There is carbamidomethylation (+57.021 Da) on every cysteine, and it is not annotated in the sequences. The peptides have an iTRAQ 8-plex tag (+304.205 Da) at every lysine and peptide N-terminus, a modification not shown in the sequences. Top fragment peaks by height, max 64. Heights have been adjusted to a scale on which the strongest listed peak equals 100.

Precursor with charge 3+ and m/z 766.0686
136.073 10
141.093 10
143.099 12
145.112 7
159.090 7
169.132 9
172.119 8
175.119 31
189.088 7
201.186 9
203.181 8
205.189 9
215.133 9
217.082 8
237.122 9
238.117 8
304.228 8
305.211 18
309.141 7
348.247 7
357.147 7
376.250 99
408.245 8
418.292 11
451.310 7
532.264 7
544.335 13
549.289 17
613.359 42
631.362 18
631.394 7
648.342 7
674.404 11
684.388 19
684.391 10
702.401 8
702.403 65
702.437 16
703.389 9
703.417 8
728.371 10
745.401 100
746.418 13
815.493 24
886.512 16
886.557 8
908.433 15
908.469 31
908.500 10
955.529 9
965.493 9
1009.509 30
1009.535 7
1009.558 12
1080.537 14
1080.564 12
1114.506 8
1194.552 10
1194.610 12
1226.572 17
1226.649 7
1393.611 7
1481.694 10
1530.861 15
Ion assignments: y_1 at 175.12, int SE-CO at 189.09, int SE at 217.08, cleaved tag at 305.21, b_1 at 376.25, y_4-NH3 at 532.26, b_3 at 544.34, y_4 at 549.29, b_4-H2O at 613.36, b_4 at 631.36, y_5 at 648.34, b_5-H2O at 684.39, b_5 at 702.40, y_6-NH3 at 728.37, y_6 at 745.40, b_6 at 815.49, y_7 at 908.47, y_8 at 1009.51, y_9 at 1080.56, y_10 at 1194.61, y_13 at 1481.69
Proposed peptide: APASAIASENATYPVCTLR
How sure: almost certain, 99%
Chemical formula: C92[13C]7H162N27[15N]O32S
Calculated mass: 2295.1836 Da
Mass error: +0.2 ppm
Intensity explained: 57%
Bonds covered: 13 of 18
Precursor neutral mass: 2295.184 Da

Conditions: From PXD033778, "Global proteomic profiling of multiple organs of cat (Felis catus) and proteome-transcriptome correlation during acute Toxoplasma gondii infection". Organism(s): Felis catus. The sample: time: 7 days post-infection. Enzyme: trypsin. The instrument in this experiment was TripleTOF 5600.